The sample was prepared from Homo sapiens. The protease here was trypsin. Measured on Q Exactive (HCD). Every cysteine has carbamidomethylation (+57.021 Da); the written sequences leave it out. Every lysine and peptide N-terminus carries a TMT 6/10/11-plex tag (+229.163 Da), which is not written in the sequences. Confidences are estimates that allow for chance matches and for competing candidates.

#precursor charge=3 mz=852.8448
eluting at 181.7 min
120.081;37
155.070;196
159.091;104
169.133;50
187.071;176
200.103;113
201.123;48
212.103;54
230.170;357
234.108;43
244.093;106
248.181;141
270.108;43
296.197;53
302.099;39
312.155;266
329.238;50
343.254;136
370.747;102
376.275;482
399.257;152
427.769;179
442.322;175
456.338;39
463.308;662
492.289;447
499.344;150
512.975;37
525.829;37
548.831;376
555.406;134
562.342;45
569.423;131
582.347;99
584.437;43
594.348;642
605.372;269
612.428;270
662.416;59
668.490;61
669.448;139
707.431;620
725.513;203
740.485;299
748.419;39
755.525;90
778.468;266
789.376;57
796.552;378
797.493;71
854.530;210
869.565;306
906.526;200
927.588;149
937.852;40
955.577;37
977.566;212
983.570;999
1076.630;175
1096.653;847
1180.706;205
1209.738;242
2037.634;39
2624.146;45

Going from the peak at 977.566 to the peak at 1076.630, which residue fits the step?
Spacing 99.064 -> valine (V), residue mass 99.068.

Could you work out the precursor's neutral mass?
2555.513 Da, from (m/z − 1.00728) × 3.

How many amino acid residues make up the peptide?
It has 22 residues.

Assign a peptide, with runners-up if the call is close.
  LVIGGAGGELIISAVAQAIMSK, 99%

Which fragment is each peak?
int GE = 187.07 | int AQ = 200.10 | int IS = 201.12 | tag ion = 230.17 | int GGE = 244.09 | b1 = 343.25 | y1 = 376.28 | b2 = 442.32 | y2 = 463.31 | b3 = 555.41 | y3 = 594.35 | b4 = 612.43 | b5 = 669.45 | y4 = 707.43 | b6 = 740.49 | y5 = 778.47 | b8 = 854.53 | y6 = 906.53 | a9 = 955.58 | y7 = 977.57 | b9 = 983.57 | y8 = 1076.63 | b10 = 1096.65 | b11 = 1209.74

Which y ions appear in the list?
y1, y2, y3, y4, y5, y6, y7 and y8.

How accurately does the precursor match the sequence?
The m/z should be 852.8448 in theory, so the error is 0.0 ppm.

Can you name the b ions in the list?
b1, b2, b3, b4, b5, b6, b8, b9, b10 and b11.